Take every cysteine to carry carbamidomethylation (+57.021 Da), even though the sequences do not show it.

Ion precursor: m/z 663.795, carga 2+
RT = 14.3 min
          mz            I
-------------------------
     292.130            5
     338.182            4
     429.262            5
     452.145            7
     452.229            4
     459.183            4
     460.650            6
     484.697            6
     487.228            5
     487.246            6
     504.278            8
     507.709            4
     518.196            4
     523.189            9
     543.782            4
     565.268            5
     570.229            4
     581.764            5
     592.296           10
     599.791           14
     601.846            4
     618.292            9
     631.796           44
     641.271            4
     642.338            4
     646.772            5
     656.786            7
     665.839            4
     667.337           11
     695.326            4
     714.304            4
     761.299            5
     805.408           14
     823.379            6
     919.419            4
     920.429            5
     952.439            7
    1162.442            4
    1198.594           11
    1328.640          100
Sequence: M(+15.99)M(+15.99)LDHYQQTK
How sure: high, 90%
Next best: none
PTMs: oxidation on M1 and oxidation on M2; Formula: C55H87N15O19S2; Calculated monoisotopic mass: 1325.5744 Da; Explained intensity: 23%; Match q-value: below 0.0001; Neutral mass: 1325.575 Da; Stretches of unproven order: M1-L3, Q7-K10
Fragment matches:
y(4)-17: 487.246
y(4): 504.278
b(4): 523.189
y(9)-17^2: 581.764
parent-64^2: 631.796
y(5): 667.337
y(7): 919.419

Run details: The sample material stems from Caulobacter vibrioides NA1000. Recorded for this sample: strain: NA1000; material: whole cells. The sample was digested using trypsin. Spectrometer: timsTOF Pro.